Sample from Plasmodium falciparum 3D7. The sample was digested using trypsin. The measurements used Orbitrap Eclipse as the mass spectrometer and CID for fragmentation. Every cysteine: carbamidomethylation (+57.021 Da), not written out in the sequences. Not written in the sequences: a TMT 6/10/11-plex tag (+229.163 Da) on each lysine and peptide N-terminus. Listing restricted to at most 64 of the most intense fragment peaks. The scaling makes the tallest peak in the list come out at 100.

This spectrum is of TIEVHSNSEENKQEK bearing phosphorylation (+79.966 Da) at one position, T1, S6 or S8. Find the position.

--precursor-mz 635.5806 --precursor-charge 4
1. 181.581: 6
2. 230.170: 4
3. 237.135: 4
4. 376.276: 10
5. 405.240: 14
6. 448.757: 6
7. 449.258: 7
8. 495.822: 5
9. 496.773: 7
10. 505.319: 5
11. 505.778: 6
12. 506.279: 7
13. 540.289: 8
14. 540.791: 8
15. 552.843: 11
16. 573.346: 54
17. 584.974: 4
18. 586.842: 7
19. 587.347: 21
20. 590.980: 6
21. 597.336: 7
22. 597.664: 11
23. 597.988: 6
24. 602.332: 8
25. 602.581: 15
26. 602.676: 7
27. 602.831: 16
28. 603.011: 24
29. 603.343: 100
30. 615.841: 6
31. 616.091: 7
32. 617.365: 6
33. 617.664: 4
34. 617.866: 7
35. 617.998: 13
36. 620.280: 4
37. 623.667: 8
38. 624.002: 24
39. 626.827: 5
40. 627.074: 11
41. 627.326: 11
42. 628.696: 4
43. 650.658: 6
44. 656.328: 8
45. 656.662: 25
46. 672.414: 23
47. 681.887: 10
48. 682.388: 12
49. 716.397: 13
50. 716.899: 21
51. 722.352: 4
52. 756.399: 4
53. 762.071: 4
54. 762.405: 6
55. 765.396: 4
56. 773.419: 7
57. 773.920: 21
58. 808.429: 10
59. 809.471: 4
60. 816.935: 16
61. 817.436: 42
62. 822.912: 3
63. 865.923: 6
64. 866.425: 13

A modification at S8 accounts for b6^2 at 448.757 and b7^2 at 505.778, whereas one at S6 does not. A fit to b5^2 at 405.240, b3 at 573.346 and b4 at 672.414 is obtained with S8 and not with T1. The modified site is S8, giving TIEVHSNS[Phospho]EENKQEK.

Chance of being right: 98%
Interpreted peaks:
y1: 376.276
y2: 505.319
y4^2: 495.822
y5^2: 552.843
y6^2: 617.365
y7^2: 681.887
y10^2: 865.923
y12^3: 656.328
b3: 573.346
b4: 672.414
b5: 809.471
b5^2: 405.240
b6^2: 448.757
b7^2: 505.778
y8-H3PO4^2: 716.397
y9-H3PO4^2: 773.419
y10-H3PO4^2: 816.935
b7-H2O^2: 496.773
b8-H3PO4^2: 540.289
whole tag: 230.170
b6^2+i: 449.258
b7^2+i: 506.279
b8-H3PO4^2+i: 540.791
y6^2+i: 617.866
y7^2+i: 682.388
y8-H3PO4^2+i: 716.899